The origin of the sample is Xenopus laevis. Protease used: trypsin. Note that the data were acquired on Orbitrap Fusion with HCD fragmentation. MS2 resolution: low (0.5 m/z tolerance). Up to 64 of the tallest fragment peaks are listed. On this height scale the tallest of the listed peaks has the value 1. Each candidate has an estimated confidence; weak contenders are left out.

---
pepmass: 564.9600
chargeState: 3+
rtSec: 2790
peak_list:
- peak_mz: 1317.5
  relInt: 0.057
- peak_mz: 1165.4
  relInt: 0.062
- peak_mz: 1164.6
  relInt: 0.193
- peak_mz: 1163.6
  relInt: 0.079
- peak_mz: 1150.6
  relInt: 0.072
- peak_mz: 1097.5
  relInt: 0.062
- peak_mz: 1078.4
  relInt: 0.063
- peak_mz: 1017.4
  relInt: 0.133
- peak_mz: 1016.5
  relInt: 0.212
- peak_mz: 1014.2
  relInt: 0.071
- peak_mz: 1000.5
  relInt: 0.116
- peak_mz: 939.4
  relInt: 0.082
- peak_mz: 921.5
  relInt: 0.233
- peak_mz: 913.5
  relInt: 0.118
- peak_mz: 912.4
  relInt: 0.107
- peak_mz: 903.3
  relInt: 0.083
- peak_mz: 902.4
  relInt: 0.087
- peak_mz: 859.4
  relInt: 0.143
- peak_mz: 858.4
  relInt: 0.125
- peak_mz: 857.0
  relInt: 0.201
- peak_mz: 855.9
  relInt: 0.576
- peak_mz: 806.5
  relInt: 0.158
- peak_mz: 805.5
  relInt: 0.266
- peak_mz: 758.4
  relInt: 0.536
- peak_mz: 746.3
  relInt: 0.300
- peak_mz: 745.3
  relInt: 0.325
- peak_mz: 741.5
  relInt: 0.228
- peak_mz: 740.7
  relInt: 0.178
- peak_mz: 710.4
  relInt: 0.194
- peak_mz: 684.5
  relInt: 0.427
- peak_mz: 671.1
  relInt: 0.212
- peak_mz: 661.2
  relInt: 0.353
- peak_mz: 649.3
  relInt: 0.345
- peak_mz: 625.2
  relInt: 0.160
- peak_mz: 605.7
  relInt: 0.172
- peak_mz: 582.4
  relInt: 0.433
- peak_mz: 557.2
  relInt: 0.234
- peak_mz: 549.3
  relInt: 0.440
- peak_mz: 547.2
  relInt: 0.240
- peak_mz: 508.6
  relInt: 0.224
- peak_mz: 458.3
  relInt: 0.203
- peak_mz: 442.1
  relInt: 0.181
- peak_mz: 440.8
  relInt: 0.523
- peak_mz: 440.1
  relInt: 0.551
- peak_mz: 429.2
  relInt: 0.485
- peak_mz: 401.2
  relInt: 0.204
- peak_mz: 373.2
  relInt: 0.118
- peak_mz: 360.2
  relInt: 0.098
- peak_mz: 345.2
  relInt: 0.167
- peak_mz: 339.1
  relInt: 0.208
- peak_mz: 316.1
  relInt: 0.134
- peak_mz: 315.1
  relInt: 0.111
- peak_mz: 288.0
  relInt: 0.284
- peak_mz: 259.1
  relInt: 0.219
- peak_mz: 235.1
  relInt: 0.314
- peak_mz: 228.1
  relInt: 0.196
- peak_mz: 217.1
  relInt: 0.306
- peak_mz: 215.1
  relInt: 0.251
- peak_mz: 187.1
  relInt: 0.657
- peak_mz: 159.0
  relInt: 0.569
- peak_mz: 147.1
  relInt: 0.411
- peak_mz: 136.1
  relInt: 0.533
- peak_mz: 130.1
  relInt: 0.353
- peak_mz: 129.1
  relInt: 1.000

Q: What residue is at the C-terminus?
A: Lysine (K).

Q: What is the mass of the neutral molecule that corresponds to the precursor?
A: 1691.858 Da, which is the difference m/z − 1.00728 multiplied by 3.

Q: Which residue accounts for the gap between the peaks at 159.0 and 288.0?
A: The observed gap, 129.0, agrees with the residue mass of glutamate (E), 129.0.

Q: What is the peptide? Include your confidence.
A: TGEEIFGTIGMKPNAK
Estimated probability: 0.99

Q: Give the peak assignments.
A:
m/z 129.1: y_1-H2O
m/z 159.0: b_2
m/z 429.2: y_4
m/z 582.4: y_11²⁺
m/z 147.1: y_1
m/z 745.3: y_7
m/z 288.0: b_3
m/z 215.1: y_4²⁺
m/z 557.2: y_5
m/z 508.6: y_10²⁺
m/z 1016.5: y_10
m/z 1017.4: y_10 iso1
m/z 858.4: y_8
m/z 373.2: y_7²⁺
m/z 315.1: y_3-NH3
m/z 1163.6: y_11

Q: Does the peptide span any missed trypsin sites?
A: It has none.

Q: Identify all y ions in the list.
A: y1, y4, y5, y7, y8, y10 and y11.

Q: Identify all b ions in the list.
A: b2 and b3.